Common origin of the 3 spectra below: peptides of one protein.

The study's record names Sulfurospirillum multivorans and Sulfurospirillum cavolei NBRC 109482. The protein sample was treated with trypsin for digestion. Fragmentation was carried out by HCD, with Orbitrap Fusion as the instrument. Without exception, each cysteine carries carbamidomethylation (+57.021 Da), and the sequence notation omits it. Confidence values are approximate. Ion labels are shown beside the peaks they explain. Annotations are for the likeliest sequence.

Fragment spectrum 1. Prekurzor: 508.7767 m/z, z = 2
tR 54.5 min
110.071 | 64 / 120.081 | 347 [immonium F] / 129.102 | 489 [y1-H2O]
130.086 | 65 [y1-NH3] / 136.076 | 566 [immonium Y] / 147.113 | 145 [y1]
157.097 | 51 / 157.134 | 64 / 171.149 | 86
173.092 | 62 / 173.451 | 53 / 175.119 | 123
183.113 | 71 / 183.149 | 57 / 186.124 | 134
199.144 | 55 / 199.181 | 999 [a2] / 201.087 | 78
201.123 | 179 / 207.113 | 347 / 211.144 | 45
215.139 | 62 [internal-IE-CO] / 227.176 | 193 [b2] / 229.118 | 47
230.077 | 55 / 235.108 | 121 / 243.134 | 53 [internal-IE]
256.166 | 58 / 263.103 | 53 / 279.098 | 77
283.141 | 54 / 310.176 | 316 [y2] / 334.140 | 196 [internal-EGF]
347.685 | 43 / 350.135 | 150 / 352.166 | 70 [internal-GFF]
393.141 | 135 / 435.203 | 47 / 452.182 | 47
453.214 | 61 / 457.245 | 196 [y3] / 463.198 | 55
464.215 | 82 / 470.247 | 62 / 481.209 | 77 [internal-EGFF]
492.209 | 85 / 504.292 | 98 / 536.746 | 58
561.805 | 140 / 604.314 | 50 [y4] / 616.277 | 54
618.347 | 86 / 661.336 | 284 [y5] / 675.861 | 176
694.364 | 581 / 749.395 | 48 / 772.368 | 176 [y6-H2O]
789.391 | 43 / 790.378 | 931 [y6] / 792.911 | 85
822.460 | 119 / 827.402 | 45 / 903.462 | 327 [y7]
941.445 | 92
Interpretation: IIEGFFYK
Assignment confidence: 0.99
Alternative assignments: nothing close

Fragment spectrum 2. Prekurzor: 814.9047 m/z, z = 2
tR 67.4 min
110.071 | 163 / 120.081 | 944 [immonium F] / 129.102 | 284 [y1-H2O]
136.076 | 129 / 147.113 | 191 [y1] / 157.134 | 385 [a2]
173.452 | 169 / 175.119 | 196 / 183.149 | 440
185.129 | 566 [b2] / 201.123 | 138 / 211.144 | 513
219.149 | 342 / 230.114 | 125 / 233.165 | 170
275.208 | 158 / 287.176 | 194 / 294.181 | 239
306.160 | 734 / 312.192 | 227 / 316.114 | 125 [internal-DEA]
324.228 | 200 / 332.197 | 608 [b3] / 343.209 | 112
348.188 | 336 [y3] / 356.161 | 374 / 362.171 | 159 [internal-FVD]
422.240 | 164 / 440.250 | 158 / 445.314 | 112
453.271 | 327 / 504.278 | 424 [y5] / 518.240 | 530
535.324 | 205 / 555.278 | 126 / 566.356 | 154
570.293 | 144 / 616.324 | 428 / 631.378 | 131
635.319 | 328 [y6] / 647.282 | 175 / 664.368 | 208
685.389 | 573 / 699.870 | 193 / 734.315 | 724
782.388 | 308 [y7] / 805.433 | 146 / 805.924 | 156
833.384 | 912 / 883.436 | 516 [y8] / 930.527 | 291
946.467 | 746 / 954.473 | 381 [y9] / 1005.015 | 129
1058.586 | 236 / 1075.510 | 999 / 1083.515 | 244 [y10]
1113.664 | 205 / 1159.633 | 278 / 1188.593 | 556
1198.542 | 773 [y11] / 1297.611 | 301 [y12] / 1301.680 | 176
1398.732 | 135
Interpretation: ALFVDEATFMGVNSK
Assignment confidence: 0.99
Alternative assignments: nothing close

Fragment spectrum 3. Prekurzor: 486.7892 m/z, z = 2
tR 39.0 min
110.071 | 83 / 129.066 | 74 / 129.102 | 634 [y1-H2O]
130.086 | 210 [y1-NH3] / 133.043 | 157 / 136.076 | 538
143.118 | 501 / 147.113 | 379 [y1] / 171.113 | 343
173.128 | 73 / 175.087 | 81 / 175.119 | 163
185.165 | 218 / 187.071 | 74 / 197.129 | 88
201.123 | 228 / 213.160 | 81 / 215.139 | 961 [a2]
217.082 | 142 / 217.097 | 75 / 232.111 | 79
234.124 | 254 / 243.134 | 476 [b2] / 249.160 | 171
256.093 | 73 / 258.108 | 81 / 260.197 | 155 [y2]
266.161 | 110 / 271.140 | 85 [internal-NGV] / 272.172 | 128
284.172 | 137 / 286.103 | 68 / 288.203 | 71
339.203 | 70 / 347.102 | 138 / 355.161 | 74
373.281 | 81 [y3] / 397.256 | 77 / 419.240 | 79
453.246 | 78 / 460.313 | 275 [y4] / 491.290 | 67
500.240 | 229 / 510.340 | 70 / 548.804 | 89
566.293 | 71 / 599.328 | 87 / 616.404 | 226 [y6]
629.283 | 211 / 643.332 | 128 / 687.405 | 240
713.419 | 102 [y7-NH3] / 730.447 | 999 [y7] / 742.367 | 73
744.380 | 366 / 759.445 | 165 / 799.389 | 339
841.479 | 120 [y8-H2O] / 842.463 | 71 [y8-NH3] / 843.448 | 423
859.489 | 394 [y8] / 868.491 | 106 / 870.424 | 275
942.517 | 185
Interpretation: LENGVSLLK
Assignment confidence: 0.99
Alternative assignments: nothing close
Probable co-eluting peptide: VADACVVTSHFPR (3+), giving b2 171.113, y1 175.119, y2 272.172, y3 419.240, y5 643.332, y6 744.380, y7 843.448, y8 942.517

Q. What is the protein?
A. Bifunctional protein GlmU (glmU, A0AA86DXZ7, Sulfurospirillum multivorans).

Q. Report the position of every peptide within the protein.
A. ALFVDEATFMGVNSK (210-224), LENGVSLLK (269-277), IIEGFFYK (419-426).

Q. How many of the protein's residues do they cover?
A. 32 of 434 residues; coverage 7%.